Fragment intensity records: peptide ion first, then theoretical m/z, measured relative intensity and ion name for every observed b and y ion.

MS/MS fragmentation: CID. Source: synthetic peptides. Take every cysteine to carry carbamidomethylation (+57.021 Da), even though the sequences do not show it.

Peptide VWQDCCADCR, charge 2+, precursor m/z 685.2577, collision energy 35
BEGIN PEAKS
(286.155, 323) [b2]
(335.150, 488) [y2]
(341.126, 10) [y5 2+]
(414.214, 142) [b3]
(421.141, 7) [y6 2+]
(450.177, 249) [y3]
(478.655, 4) [y7 2+]
(521.214, 182) [y4]
(529.241, 159) [b4]
(542.684, 596) [y8 2+]
(635.724, 527) [y9 2+]
(681.244, 12) [y5]
(689.271, 5) [b5]
(841.275, 407) [y6]
(849.302, 74) [b6]
(920.339, 122) [b7]
(956.302, 894) [y7]
(1035.366, 305) [b8]
(1084.360, 1000) [y8]
(1195.396, 52) [b9]
(1270.440, 13) [y9]
END PEAKS

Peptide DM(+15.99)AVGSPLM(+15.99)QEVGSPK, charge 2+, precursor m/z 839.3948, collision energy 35
BEGIN PEAKS
(244.166, 19) [y2]
(263.070, 76) [b2]
(331.198, 28) [y3]
(334.107, 240) [b3]
(388.219, 61) [y4]
(433.175, 203) [b4]
(446.216, 3) [y8 2+]
(487.287, 54) [y5]
(490.197, 41) [b5]
(551.284, 25) [y10 2+]
(577.229, 134) [b6]
(594.800, 8) [y11 2+]
(616.330, 36) [y6]
(623.311, 31) [y12 2+]
(672.845, 121) [y13 2+]
(674.281, 9) [b7]
(708.364, 216) [y14 2+]
(744.389, 63) [y7]
(781.881, 70) [y15 2+]
(787.365, 32) [b8]
(891.424, 73) [y8]
(934.401, 27) [b9]
(1004.508, 14) [y9]
(1062.459, 19) [b10]
(1101.561, 643) [y10]
(1188.593, 206) [y11]
(1191.502, 35) [b11]
(1245.614, 1000) [y12]
(1290.570, 81) [b12]
(1344.683, 93) [y13]
(1347.592, 26) [b13]
(1415.720, 27) [y14]
(1434.624, 84) [b14]
(1531.677, 2) [b15]
END PEAKS

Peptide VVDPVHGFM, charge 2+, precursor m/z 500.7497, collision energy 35
BEGIN PEAKS
(150.058, 15) [y1]
(199.144, 261) [b2]
(246.107, 1) [y4 2+]
(297.127, 6) [y2]
(314.171, 172) [b3]
(324.179, 3) [b6 2+]
(344.168, 11) [y6 2+]
(354.148, 11) [y3]
(401.681, 60) [y7 2+]
(411.224, 78) [b4]
(426.224, 64) [b8 2+]
(451.215, 39) [y8 2+]
(491.207, 171) [y4]
(510.292, 15) [b5]
(590.276, 9) [y5]
(647.351, 17) [b6]
(687.328, 288) [y6]
(704.373, 6) [b7]
(802.355, 1000) [y7]
(851.441, 75) [b8]
(901.424, 28) [y8]
END PEAKS

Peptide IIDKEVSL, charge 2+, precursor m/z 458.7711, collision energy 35
BEGIN PEAKS
(132.102, 16) [y1]
(219.134, 104) [y2]
(227.175, 273) [b2]
(288.174, 10) [y5 2+]
(300.174, 2) [b5 2+]
(318.202, 12) [y3]
(342.202, 28) [b3]
(349.708, 12) [b6 2+]
(393.224, 196) [b7 2+]
(447.245, 9) [y4]
(470.297, 10) [b4]
(575.340, 36) [y5]
(599.340, 16) [b5]
(690.367, 1000) [y6]
(698.408, 166) [b6]
(785.440, 144) [b7]
(803.451, 72) [y7]
END PEAKS

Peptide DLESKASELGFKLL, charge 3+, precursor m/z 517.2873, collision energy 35
BEGIN PEAKS
(187.144, 1) [y3 2+]
(229.118, 183) [b2]
(245.186, 36) [y2]
(260.678, 6) [y4 2+]
(287.148, 2) [b5 2+]
(289.189, 19) [y5 2+]
(322.666, 5) [b6 2+]
(345.731, 187) [y6 2+]
(358.161, 65) [b3]
(366.182, 7) [b7 2+]
(373.281, 38) [y3]
(410.252, 19) [y7 2+]
(430.703, 52) [b8 2+]
(445.193, 18) [b4]
(453.768, 26) [y8 2+]
(487.245, 583) [b9 2+]
(489.287, 29) [y9 2+]
(520.349, 5) [y4]
(553.334, 33) [y10 2+]
(573.288, 43) [b5]
(577.371, 916) [y5]
(589.290, 33) [b11 2+]
(596.850, 259) [y11 2+]
(644.325, 32) [b6]
(653.338, 161) [b12 2+]
(661.372, 1000) [y12 2+]
(690.455, 100) [y6]
(709.880, 479) [b13 2+]
(731.357, 25) [b7]
(819.497, 8) [y7]
(860.400, 245) [b8]
(906.529, 2) [y8]
(973.484, 13) [b9]
(1030.505, 6) [b10]
(1105.662, 1) [y10]
(1177.573, 8) [b11]
(1192.694, 1) [y11]
(1305.668, 2) [b12]
END PEAKS

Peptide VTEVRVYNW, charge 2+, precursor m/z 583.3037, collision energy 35
BEGIN PEAKS
(201.123, 138) [b2]
(205.097, 225) [y1]
(293.171, 1) [b5 2+]
(319.140, 562) [y2]
(330.166, 65) [b3]
(369.190, 3) [y5 2+]
(424.237, 7) [b7 2+]
(429.234, 80) [b4]
(481.259, 113) [b8 2+]
(482.203, 307) [y3]
(483.246, 113) [y7 2+]
(533.769, 121) [y8 2+]
(585.336, 8) [b5]
(684.404, 446) [b6]
(737.373, 279) [y5]
(836.441, 234) [y6]
(847.467, 1000) [b7]
(961.510, 869) [b8]
(965.484, 591) [y7]
(1066.532, 75) [y8]
END PEAKS

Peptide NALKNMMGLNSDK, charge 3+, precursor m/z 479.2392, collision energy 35
BEGIN PEAKS
(147.113, 17) [y1]
(175.090, 19) [y3 2+]
(186.087, 165) [b2]
(214.137, 11) [b4 2+]
(232.111, 25) [y4 2+]
(262.140, 17) [y2]
(288.653, 31) [y5 2+]
(299.171, 104) [b3]
(317.164, 128) [y6 2+]
(336.679, 68) [b6 2+]
(349.172, 43) [y3]
(382.684, 78) [y7 2+]
(402.199, 228) [b7 2+]
(427.266, 35) [b4]
(430.710, 116) [b8 2+]
(448.204, 44) [y8 2+]
(463.215, 314) [y4]
(487.252, 50) [b9 2+]
(505.226, 19) [y9 2+]
(541.309, 50) [b5]
(544.273, 79) [b10 2+]
(569.273, 299) [y10 2+]
(576.299, 85) [y5]
(625.815, 887) [y11 2+]
(633.320, 1000) [y6]
(645.302, 70) [b12 2+]
(661.334, 195) [y12 2+]
(672.350, 269) [b6]
(764.361, 88) [y7]
(803.390, 33) [b7]
(860.412, 54) [b8]
(973.496, 2) [b9]
(1009.444, 6) [y9]
(1087.539, 2) [b10]
END PEAKS

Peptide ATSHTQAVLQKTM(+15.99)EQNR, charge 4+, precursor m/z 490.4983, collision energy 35
BEGIN PEAKS
(145.085, 10) [y2 2+]
(173.092, 26) [b2]
(175.119, 2) [y1]
(199.095, 1) [b4 2+]
(209.114, 2) [y3 2+]
(249.619, 2) [b5 2+]
(260.124, 5) [b3]
(273.635, 10) [y4 2+]
(289.162, 5) [y2]
(308.152, 4) [y7 3+]
(313.648, 28) [b6 2+]
(347.153, 1) [y5 2+]
(349.167, 70) [b7 2+]
(350.838, 13) [y8 3+]
(388.533, 144) [y9 3+]
(397.183, 9) [b4]
(397.677, 12) [y6 2+]
(398.701, 202) [b8 2+]
(417.220, 11) [y3]
(421.556, 70) [y10 3+]
(422.898, 2) [b12 3+]
(445.235, 22) [y11 3+]
(455.243, 94) [b9 2+]
(461.724, 34) [y7 2+]
(471.910, 35) [b13 3+]
(498.231, 3) [b5]
(519.272, 3) [b10 2+]
(521.603, 34) [y13 3+]
(525.753, 260) [y8 2+]
(546.263, 7) [y4]
(557.610, 1) [b15 3+]
(567.290, 12) [y14 3+]
(582.296, 1000) [y9 2+]
(583.320, 106) [b11 2+]
(595.625, 4) [b16 3+]
(626.289, 33) [b6]
(631.830, 190) [y10 2+]
(633.844, 63) [b12 2+]
(667.348, 99) [y11 2+]
(693.298, 3) [y5]
(697.326, 113) [b7]
(707.361, 2) [b13 2+]
(731.378, 5) [y12 2+]
(771.883, 4) [b14 2+]
(781.901, 8) [y13 2+]
(794.346, 5) [y6]
(796.395, 67) [b8]
(850.431, 1) [y14 2+]
(892.933, 2) [b16 2+]
(909.479, 5) [b9]
(922.441, 2) [y7]
(1037.537, 1) [b10]
END PEAKS

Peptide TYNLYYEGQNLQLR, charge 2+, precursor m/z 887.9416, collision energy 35
BEGIN PEAKS
(265.118, 25) [b2]
(288.203, 80) [y2]
(379.161, 88) [b3]
(414.738, 1) [y7 2+]
(416.262, 205) [y3]
(479.259, 6) [y8 2+]
(492.245, 126) [b4]
(529.346, 147) [y4]
(560.791, 3) [y9 2+]
(642.323, 32) [y10 2+]
(643.389, 269) [y5]
(655.309, 179) [b5]
(698.865, 17) [y11 2+]
(755.886, 108) [y12 2+]
(771.447, 119) [y6]
(818.372, 126) [b6]
(828.469, 662) [y7]
(837.418, 7) [y13 2+]
(947.415, 141) [b7]
(957.511, 582) [y8]
(1004.436, 35) [b8]
(1120.575, 1000) [y9]
(1132.495, 106) [b9]
(1246.537, 71) [b10]
(1283.638, 498) [y10]
(1359.622, 171) [b11]
(1396.722, 93) [y11]
(1487.680, 109) [b12]
(1510.765, 27) [y12]
(1600.764, 92) [b13]
(1673.828, 1) [y13]
END PEAKS

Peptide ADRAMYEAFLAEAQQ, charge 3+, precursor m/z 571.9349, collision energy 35
BEGIN PEAKS
(172.090, 5) [b3 2+]
(187.071, 25) [b2]
(273.129, 12) [b5 2+]
(275.135, 117) [y2]
(343.172, 33) [b3]
(346.172, 95) [y3]
(414.210, 69) [b4]
(419.182, 73) [b7 2+]
(454.700, 160) [b8 2+]
(475.215, 322) [y4]
(528.234, 675) [b9 2+]
(545.250, 269) [b5]
(546.252, 1000) [y5]
(584.776, 446) [b10 2+]
(620.295, 631) [b11 2+]
(659.336, 259) [y6]
(684.816, 246) [b12 2+]
(708.313, 111) [b6]
(720.335, 396) [b13 2+]
(764.367, 105) [y13 2+]
(784.364, 767) [b14 2+]
(806.404, 127) [y7]
(837.356, 78) [b7]
(877.441, 19) [y8]
(908.393, 116) [b8]
(1006.484, 12) [y9]
(1055.462, 100) [b9]
(1168.546, 21) [b10]
(1169.547, 8) [y10]
(1239.583, 17) [b11]
(1368.625, 2) [b12]
END PEAKS